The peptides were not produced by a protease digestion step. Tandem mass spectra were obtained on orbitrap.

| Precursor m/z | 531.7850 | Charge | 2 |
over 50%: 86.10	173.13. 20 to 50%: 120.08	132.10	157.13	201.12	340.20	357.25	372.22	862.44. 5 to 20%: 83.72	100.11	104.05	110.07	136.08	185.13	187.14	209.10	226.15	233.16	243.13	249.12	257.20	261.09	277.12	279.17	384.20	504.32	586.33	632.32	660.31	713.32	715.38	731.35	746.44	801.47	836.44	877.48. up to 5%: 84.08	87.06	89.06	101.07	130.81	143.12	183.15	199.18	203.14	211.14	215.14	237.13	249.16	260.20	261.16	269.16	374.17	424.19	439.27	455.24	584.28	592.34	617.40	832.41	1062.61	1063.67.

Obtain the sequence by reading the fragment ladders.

Precursor m/z 531.7850 at 2+ works out to 1061.555 Da neutral mass.

y series from the C-terminal end, starting value H2O + H+ (19.018):
y1 132.10: +113.08 = L/I
y2 203.14: +71.04 = A
y3 340.20: +137.06 = H
y4 439.27: +99.07 = V
y5 586.33: +147.06 = F
y6 715.38: +129.05 = E
y7 862.44: +147.06 = F
The whole peptide (MH+) lies 200.12 above the last y ion, matching possibly L/I + S, or T + V (order not shown)

Result: (200.12 Da)FEFVHAL, incomplete where a mass is shown. Each L may be isoleucine.

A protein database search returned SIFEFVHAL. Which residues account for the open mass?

The gap of 200.12 is SI, calculated 200.116.
Total: 1061.555 Da calculated, 1061.555 Da from the precursor.

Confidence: firm, 99%
Fragment ions: 86.10 [imm L/I] | 110.07 [imm H] | 120.08 [imm F] | 132.10 [y1] | 173.13 [a2] | 185.13 [y2-H2O] | 201.12 [b2] | 203.14 [y2] | 209.10 [HA internal] | 233.16 [IF-CO internal] | 237.13 [VH internal] | 249.12 [FE-CO internal] | 261.16 [IF internal] | 277.12 [FE internal] | 340.20 [y3] | 384.20 [FVH internal] | 424.19 [FEF internal] | 439.27 [y4] | 455.24 [FVHA internal] | 586.33 [y5] | 715.38 [y6] | 862.44 [y7]